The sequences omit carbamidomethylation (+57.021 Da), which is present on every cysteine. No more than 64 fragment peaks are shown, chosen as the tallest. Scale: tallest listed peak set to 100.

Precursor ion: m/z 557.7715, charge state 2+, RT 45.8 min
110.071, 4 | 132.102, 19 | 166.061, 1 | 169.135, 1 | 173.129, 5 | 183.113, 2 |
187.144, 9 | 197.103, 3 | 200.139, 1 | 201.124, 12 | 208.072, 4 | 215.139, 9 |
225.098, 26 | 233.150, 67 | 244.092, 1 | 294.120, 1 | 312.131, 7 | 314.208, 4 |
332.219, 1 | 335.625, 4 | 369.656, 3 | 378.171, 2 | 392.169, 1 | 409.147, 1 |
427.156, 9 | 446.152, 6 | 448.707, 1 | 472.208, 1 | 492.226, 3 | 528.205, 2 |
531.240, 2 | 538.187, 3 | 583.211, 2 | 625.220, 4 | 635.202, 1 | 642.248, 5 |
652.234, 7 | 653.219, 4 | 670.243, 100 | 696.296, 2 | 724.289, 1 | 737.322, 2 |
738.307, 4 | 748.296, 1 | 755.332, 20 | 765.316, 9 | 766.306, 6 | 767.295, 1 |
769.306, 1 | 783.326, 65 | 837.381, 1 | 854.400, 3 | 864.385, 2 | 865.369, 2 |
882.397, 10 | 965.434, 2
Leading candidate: SHSDENIVTL (prob. 99%)
PTMs: none
Chemical formula: C46H75N13O19
Protein match: Serine-repeat antigen protein 6 (SERA6, Q9TY96)
Cleavage: one end was not made by the enzyme
What each peak is:
ion	m/z
immonium H	110.071
y1	132.102
internal VT-CO	173.129
internal VT-H2O	183.113
a2	197.103
internal VT	201.124
y2-H2O	215.139
b2	225.098
y2	233.150
internal EN	244.092
b3-H2O	294.120
b3	312.131
y3-H2O	314.208
y3	332.219
b6++	335.625
b7++	392.169
b4-H2O	409.147
b4	427.156
internal SDEN	446.152
b9++	492.226
b5-H2O	538.187
a6	642.248
b6-H2O	652.234
b6-NH3	653.219
b6	670.243
a7	755.332
b7-H2O	765.316
b7-NH3	766.306
b7	783.326
a8	854.400
b8-H2O	864.385
b8-NH3	865.369
b8	882.397
b9-H2O	965.434

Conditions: The biological source of the sample is Plasmodium falciparum 3D7. Recorded for this sample: material: schizonts (in human erythrocytes); extract: anti-HA immunoprecipitate, SDS-PAGE gel band; fraction: gel band A. Proteins were cut into peptides with trypsin. Instrument: Orbitrap Fusion Lumos (fragmentation by HCD).